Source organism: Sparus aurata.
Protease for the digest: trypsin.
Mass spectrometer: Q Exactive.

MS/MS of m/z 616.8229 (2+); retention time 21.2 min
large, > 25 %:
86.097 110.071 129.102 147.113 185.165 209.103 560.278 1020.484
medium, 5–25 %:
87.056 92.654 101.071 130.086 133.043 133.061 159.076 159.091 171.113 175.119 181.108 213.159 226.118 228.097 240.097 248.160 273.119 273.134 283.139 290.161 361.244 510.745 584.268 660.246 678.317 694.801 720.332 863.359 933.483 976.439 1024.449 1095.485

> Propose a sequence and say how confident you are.
IVGDKDEDITK, firm

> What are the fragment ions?
86.10 [immonium L/I], 129.10 [y1-H2O], 130.09 [y1-NH3], 147.11 [y1], 185.17 [a2], 213.16 [b2], 248.16 [y2], 361.24 [y3], 510.75 [y9(2+)], 560.28 [y10(2+)], 720.33 [y6], 1020.48 [y9]

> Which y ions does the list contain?
y1, y2, y3, y6, y9 and y10.

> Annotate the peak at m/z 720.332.
At m/z 720.332 the ion is y6, which denotes the last 6 residues (DEDITK), charge 1+.